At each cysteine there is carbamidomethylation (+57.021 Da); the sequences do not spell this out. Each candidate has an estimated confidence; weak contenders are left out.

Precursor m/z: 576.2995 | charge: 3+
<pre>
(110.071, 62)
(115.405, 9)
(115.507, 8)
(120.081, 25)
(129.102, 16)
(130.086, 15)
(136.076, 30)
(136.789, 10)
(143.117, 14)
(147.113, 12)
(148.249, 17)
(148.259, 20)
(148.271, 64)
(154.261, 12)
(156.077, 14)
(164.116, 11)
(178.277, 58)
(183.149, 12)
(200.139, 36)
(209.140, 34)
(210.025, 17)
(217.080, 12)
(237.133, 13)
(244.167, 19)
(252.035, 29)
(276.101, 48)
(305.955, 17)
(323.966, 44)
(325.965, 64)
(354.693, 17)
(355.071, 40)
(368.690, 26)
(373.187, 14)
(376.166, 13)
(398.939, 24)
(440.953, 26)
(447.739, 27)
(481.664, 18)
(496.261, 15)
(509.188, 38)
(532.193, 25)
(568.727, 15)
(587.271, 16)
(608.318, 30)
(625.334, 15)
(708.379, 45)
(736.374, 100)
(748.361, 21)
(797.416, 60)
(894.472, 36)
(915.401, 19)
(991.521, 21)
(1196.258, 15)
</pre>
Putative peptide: PGRPEAQPPPLSSEHK [strong]
Modifications: none | Chemical formula: C75H119N23O24 | Calculated mass: 1725.8798 Da | Precursor error: -1.8 ppm | Share of listed intensity explained: 34% | Bond coverage: 6 of 15 | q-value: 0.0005 | Species: Homo sapiens | Observed mass: 1725.877 Da | Cleavage: one end was not made by the enzyme | Stretches of unproven order: P1-A6, P10-L11, S12-H15
Peaks accounted for: 110.071: Imm-H, 129.102: y1-H2O, 130.086: y1-NH3, 147.113: y1, 368.690: b7^2, 447.739: y8^2, 496.261: y9^2, 587.271: y5, 608.318: b6, 708.379: a7, 736.374: b7, 797.416: y7, 894.472: y8, 991.521: y9

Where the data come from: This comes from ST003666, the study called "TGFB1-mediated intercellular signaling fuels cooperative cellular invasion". The biological material was derived from Homo sapiens. Proteins were subjected to digestion with trypsin. The spectra come from Thermo Orbitrap Fusion Lumos Tribrid, and fragmentation was by HCD.